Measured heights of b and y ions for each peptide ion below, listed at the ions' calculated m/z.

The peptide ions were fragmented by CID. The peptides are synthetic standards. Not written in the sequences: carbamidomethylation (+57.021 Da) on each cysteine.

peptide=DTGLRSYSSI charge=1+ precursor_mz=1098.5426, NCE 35
543.289(2) = b5
712.362(1) = y6
882.468(2) = y8
967.448(4) = b9
983.516(100) = y9

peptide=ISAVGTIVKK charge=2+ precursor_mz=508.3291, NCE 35
201.123(5) = b2
272.160(5) = b3
275.208(3) = y2
371.229(4) = b4
374.276(2) = y3
408.271(25) = y8(2+)
451.787(100) = y9(2+)
487.360(3) = y4
588.408(5) = y5
642.382(2) = b7
645.429(38) = y6
741.451(1) = b8
744.498(15) = y7
815.535(22) = y8
869.545(6) = b9
902.567(11) = y9

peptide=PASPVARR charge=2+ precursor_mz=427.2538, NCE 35
169.097(39) = b2
175.119(45) = y1
256.129(39) = b3
299.693(60) = y5(2+)
331.220(3) = y2
340.198(4) = b7(2+)
343.209(100) = y6(2+)
353.182(2) = b4
378.727(19) = y7(2+)
402.257(13) = y3
452.250(4) = b5
501.326(6) = y4
523.287(3) = b6
598.378(40) = y5
679.389(42) = b7
685.410(16) = y6
756.448(7) = y7

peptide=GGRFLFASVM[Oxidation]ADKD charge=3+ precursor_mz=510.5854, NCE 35
262.140(3) = y2
266.156(1) = b5(2+)
298.123(3) = y5(2+)
339.690(6) = b6(2+)
347.657(6) = y6(2+)
375.208(14) = b7(2+)
377.167(7) = y3
391.173(12) = y7(2+)
418.220(9) = b4
426.692(9) = y8(2+)
448.204(19) = y4
468.259(16) = b9(2+)
500.226(5) = y9(2+)
531.304(6) = b5
541.776(9) = b10(2+)
556.768(2) = y10(2+)
577.295(11) = b11(2+)
595.239(40) = y5
630.302(2) = y11(2+)
634.808(24) = b12(2+)
678.372(13) = b6
694.308(5) = y6
698.856(100) = b13(2+)
708.353(3) = y12(2+)
736.864(3) = y13(2+)
749.409(10) = b7
781.340(9) = y7
836.441(5) = b8
852.377(3) = y8
935.510(2) = b9

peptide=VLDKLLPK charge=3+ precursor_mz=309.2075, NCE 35
147.113(1) = y1
213.160(12) = b2
228.644(2) = b4(2+)
235.670(4) = y4(2+)
244.166(17) = y2
285.186(2) = b5(2+)
299.718(8) = y5(2+)
328.187(17) = b3
341.729(6) = b6(2+)
357.250(100) = y3
413.773(98) = y7(2+)
456.282(3) = b4
470.334(5) = y4
569.366(2) = b5

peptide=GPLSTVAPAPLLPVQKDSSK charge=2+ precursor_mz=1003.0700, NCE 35
321.177(1) = y3
436.204(3) = y4
555.314(3) = b6
564.299(3) = y5
606.353(2) = y11(2+)
626.351(4) = b7
690.398(2) = y13(2+)
692.357(3) = y6
725.917(4) = y14(2+)
775.451(2) = y15(2+)
791.426(1) = y7
794.441(5) = b9
825.975(2) = y16(2+)
869.491(7) = y17(2+)
888.479(30) = y8
891.493(1) = b10
926.033(2) = y18(2+)
1117.662(11) = b12
1211.699(26) = y11
1282.737(5) = y12
1313.783(1) = b14
1379.789(100) = y13
1441.841(2) = b15
1450.826(35) = y14
1549.895(4) = y15
1569.936(1) = b16
1684.963(5) = b17

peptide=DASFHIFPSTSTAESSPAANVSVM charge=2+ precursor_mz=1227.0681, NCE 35
549.270(3) = y5
558.231(4) = b5
620.307(2) = y6
671.315(11) = b6
691.344(1) = y7
788.397(28) = y8
789.857(11) = b15(2+)
818.383(36) = b7
875.429(8) = y9
915.436(2) = b8
917.418(3) = b18(2+)
952.937(4) = b19(2+)
962.461(7) = y10
1002.468(8) = b9
1009.958(4) = b20(2+)
1016.986(3) = y20(2+)
1059.492(100) = b21(2+)
1090.520(2) = y21(2+)
1091.504(8) = y11
1103.008(8) = b22(2+)
1103.516(22) = b10
1152.543(37) = b23(2+)
1162.541(4) = y12
1169.555(2) = y23(2+)
1190.548(4) = b11
1263.589(2) = y13
1291.595(5) = b12
1350.621(4) = y14
1362.632(14) = b13
1451.668(2) = y15
1491.675(21) = b14
1538.700(1) = y16
1578.707(13) = b15
1635.753(22) = y17
1665.739(31) = b16
1782.821(3) = y18
1833.829(8) = b18
1904.866(10) = b19

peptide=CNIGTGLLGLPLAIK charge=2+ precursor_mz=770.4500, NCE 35
260.197(3) = y2
275.081(11) = b2
331.234(6) = y3
388.165(19) = b3
444.318(2) = y4
445.186(4) = b4
541.371(86) = y5
546.234(6) = b5
603.255(3) = b6
633.413(7) = y13(2+)
654.455(20) = y6
690.435(2) = y14(2+)
711.476(100) = y7
716.340(12) = b7
824.560(53) = y8
829.424(22) = b8
886.445(8) = b9
937.644(13) = y9
994.666(41) = y10
999.529(32) = b10
1095.714(17) = y11
1096.582(6) = b11
1152.735(64) = y12
1209.666(6) = b12
1265.819(14) = y13
1280.703(7) = b13
1393.787(12) = b14

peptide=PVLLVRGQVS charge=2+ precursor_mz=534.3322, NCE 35
197.128(12) = b2
205.118(4) = y2
310.213(13) = b3
323.188(2) = y6(2+)
333.177(1) = y3
339.737(3) = b6(2+)
368.247(3) = b7(2+)
390.198(6) = y4
423.297(12) = b4
432.277(32) = b8(2+)
436.272(4) = y8(2+)
481.811(100) = b9(2+)
522.365(14) = b5
546.299(12) = y5
645.368(22) = y6
678.466(12) = b6
735.488(4) = b7
758.452(19) = y7
863.546(19) = b8
871.536(47) = y8
970.604(3) = y9

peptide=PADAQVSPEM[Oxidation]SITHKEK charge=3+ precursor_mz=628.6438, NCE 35
276.155(2) = y2
284.124(14) = b3
355.161(8) = b4
378.224(1) = y6(2+)
404.250(3) = y3
483.220(12) = b5
495.258(7) = y8(2+)
541.309(5) = y4
559.779(1) = y9(2+)
582.288(17) = b6
608.306(36) = y10(2+)
642.357(13) = y5
651.822(38) = y11(2+)
669.320(12) = b7
701.356(36) = y12(2+)
755.441(3) = y6
765.385(19) = y13(2+)
766.373(5) = b8
800.904(28) = y14(2+)
804.888(6) = b15(2+)
842.473(6) = y7
858.417(100) = y15(2+)
869.409(14) = b16(2+)
893.936(41) = y16(2+)
895.416(14) = b9
989.508(2) = y8
1215.604(4) = y10
1302.636(2) = y11

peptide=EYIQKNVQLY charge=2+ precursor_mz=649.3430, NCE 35
293.113(9) = b2
295.165(25) = y2
388.701(11) = b6(2+)
406.197(9) = b3
423.224(11) = y3
438.235(2) = b7(2+)
446.748(5) = y7(2+)
502.264(17) = b8(2+)
503.290(14) = y8(2+)
522.292(4) = y4
534.256(9) = b4
558.806(100) = b9(2+)
584.822(4) = y9(2+)
636.335(5) = y5
662.351(3) = b5
764.430(16) = y6
776.394(6) = b6
875.462(17) = b7
892.489(16) = y7
1003.521(33) = b8
1005.573(9) = y8
1116.605(4) = b9

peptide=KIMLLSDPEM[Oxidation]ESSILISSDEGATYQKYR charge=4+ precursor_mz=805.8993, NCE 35
338.182(4) = y2
343.717(15) = b6(2+)
373.227(4) = b3
401.231(2) = b7(2+)
410.863(2) = y10(3+)
429.727(7) = y6(2+)
439.874(2) = y11(3+)
466.277(2) = y3
486.311(17) = b4
493.756(4) = y8(2+)
514.278(4) = b9(2+)
544.274(2) = y14(3+)
558.278(9) = y9(2+)
581.969(7) = y15(3+)
587.796(11) = b10(2+)
594.336(4) = y4
599.395(43) = b5
615.791(13) = y10(2+)
639.990(7) = y17(3+)
652.317(17) = b11(2+)
659.307(63) = y11(2+)
683.004(4) = y18(3+)
686.427(26) = b6
695.833(17) = b12(2+)
702.823(100) = y12(2+)
732.016(33) = y19(3+)
739.349(17) = b13(2+)
757.399(20) = y5
759.365(93) = y13(2+)
775.030(17) = y20(3+)
795.891(30) = b14(2+)
815.907(72) = y14(2+)
845.723(30) = y22(3+)
852.433(52) = b15(2+)
858.447(11) = y6
872.449(63) = y15(2+)
874.734(65) = y23(3+)
898.507(4) = b8
908.975(37) = b16(2+)
912.429(22) = y24(3+)
915.965(74) = y16(2+)
929.484(7) = y7
950.123(15) = y25(3+)
952.491(30) = b17(2+)
959.481(43) = y17(2+)
961.805(7) = b26(3+)
986.505(13) = y8
993.804(22) = y26(3+)
996.007(4) = b18(2+)
1016.159(4) = b27(3+)
1024.003(17) = y18(2+)
1027.549(13) = b9
1031.498(7) = y27(3+)
1053.521(7) = b19(2+)
1097.520(24) = y19(2+)
1115.548(13) = y9
1118.042(7) = b20(2+)
1146.553(4) = b21(2+)
1162.042(4) = y20(2+)
1174.585(7) = b10
1182.071(4) = b22(2+)
1210.568(4) = y21(2+)
1230.575(9) = y10
1303.627(2) = b11
1404.639(2) = y12